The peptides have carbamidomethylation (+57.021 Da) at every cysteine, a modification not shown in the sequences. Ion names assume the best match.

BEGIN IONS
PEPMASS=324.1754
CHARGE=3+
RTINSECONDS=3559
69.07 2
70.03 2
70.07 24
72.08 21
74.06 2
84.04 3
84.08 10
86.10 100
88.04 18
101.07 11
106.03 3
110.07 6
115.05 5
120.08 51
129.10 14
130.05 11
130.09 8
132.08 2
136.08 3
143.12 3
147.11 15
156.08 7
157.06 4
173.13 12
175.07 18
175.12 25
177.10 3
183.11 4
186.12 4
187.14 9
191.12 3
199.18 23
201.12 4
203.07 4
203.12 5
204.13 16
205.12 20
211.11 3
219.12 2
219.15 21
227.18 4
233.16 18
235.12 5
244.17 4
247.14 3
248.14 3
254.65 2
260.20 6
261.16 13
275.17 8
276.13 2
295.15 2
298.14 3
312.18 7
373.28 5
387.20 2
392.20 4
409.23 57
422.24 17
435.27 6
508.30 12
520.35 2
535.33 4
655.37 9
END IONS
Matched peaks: {"175.12": "y1 +R", "312.18": "y2 +H", "409.23": "y3 +P", "205.12": "y3++", "508.30": "y4 +V", "254.65": "y4++", "655.37": "y5 +F", "203.07": "b2 +DS", "295.15": "y2-NH3", "392.20": "y3-NH3", "298.14": "b3-H2O", "88.04": "a1", "175.07": "a2", "173.13": "int(SL-CO)", "183.11": "int(SL-H2O)", "201.12": "int(SL)", "219.15": "int(FV-CO)", "233.16": "int(LF-CO)", "235.12": "int(PH)", "247.14": "int(FV)", "261.16": "int(LF)", "70.07": "immonium P", "72.08": "immonium V", "86.10": "immonium L/I", "110.07": "immonium H", "120.08": "immonium F"}
Assignment: DSLFVPHR, probability 0.99
Monoisotopic mass: 969.5032 Da
Matched intensity: 66%
Bonds covered: 6 of 7
Observed mass: 969.504 Da
Order not shown by the fragments: D1-S2

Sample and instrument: Derived from Mus musculus. Recorded for this sample: genotype: wild type. Digestion of the proteins employed trypsin. Run on Q Exactive Plus, fragmented with HCD.